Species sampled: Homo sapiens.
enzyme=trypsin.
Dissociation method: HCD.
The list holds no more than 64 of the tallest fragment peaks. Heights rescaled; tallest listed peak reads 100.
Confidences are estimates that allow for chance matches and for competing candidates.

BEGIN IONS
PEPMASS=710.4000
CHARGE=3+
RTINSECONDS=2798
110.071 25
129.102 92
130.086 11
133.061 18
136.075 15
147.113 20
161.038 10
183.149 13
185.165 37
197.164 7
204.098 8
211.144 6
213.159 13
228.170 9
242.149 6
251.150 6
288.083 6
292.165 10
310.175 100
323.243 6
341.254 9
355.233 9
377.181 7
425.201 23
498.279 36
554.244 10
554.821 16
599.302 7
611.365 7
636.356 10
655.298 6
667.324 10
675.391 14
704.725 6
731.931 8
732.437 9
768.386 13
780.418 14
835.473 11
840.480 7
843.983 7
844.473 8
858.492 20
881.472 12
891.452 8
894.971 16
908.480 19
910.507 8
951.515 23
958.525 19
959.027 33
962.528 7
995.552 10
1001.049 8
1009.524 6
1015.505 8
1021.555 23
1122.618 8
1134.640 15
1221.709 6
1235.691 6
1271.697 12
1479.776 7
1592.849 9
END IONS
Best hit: KVITESTVHLIQLLEN[Deamidated]YK
Confidence: 99%
Alternatives: -
Modifications: deamidation on N16
Chemical formula: C97H161N23O30
Monoisotopic mass: 2128.1780 Da
Matched intensity: 76%
Bonds covered: 13 of 17
Measured neutral mass: 2128.178 Da
Explained peaks: 310.175 [y2], 129.102 [y1-H2O], 185.165 [VI-CO internal], 498.279 [b9 2+], 110.071 [Imm-H], 425.201 [y3], 951.515 [y16 2+], 1021.555 [y8], 858.492 [b8], 147.113 [y1], 908.480 [y7], 894.971 [y15 2+], 554.821 [b10 2+], 1134.640 [y9], 136.075 [Imm-Y], 675.391 [b12 2+], 780.418 [y6], 213.159 [VI internal], 1271.697 [y10], 130.086 [y1-NH3], 292.165 [y2-H2O], 995.552 [b9], 554.244 [y4], 667.324 [y5], 636.356 [y10 2+], 228.170 [b2], 341.254 [b3], 732.437 [b13 2+ isotope], 355.233 [LIQ internal], 910.507 [b16 2+], 731.931 [b13 2+], 891.452 [y7-NH3], 1001.049 [y17 2+], 611.365 [b11 2+], 840.480 [b8-H2O], 843.983 [b15-H2O 2+], 211.144 [b2-NH3], 704.725 [p-NH3 3+], 323.243 [b3-H2O], 242.149 [IQ internal], 251.150 [HL internal], 1221.709 [b11]